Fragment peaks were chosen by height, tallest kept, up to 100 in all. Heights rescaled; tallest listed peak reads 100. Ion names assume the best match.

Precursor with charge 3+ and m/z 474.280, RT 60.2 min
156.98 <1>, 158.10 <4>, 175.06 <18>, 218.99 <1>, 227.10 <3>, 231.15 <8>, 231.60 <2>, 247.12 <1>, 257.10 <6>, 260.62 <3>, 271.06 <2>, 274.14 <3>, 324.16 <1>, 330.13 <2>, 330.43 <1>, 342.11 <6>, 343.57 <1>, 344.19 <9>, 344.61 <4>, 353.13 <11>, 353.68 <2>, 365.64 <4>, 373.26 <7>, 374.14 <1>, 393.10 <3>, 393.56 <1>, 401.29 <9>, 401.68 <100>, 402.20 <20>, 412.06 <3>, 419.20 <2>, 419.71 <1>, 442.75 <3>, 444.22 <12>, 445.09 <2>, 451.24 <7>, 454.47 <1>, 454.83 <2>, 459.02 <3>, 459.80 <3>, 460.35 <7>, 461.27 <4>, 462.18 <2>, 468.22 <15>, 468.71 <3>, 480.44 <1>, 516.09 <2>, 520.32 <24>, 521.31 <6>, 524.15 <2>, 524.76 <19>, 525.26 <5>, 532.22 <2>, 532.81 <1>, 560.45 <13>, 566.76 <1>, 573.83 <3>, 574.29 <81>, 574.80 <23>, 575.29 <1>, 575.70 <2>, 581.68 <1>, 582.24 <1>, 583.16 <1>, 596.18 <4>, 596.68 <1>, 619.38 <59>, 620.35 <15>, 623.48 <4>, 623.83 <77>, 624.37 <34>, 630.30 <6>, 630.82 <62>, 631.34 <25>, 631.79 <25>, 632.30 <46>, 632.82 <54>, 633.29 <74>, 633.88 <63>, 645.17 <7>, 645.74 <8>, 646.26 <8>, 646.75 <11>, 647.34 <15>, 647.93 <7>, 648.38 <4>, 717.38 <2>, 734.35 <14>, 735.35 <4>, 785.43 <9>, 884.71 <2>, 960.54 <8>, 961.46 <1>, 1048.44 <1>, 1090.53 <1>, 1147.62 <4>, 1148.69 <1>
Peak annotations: 175.06 is y1 +R | 274.14 is y2 +V | 373.26 is y3 +V | 520.32 is y4 +F | 260.62 is y4^2 | 619.38 is y5 +V | 734.35 is y6 +D | 960.54 is y8 +PE | 231.15 is b1^2 +[TMTpro]-R | 344.19 is b3^2 +PE | 401.68 is b4^2 +D | 451.24 is b5^2 +V | 524.76 is b6^2 +F | 1147.62 is b7 +V | 574.29 is b7^2 | 623.83 is b8^2 +V | 158.10 is y1-NH3 | 257.10 is y2-NH3 | 785.43 is b4-NH3 | 468.22 is prec-H2O^3 | 374.14 is y3 isotope | 521.31 is y4 isotope | 620.35 is y5 isotope | 735.35 is y6 isotope | 961.46 is y8 isotope | 1148.69 is b7 isotope
Candidate: [TMTpro]-RPEDVFVVR
Probability correct: 99%
Chemical formula: C58[13C]7H106N16[15N]2O17
Neutral mass: 1419.818 Da
Stretches of unproven order: P2-E3

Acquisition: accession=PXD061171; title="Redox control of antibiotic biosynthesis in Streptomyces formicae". Material from Streptomyces formicae was analysed. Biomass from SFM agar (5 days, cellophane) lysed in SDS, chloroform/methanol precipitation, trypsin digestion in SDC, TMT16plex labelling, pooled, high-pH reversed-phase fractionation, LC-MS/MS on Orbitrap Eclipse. Sample conditions: material: whole-cell biomass; medium: SFM agar; time: 5 days growth. The digestion used trypsin. MS/MS on Orbitrap Eclipse, fragmentation by CID. Fragments were measured at unit resolution, so match them within 0.5 m/z.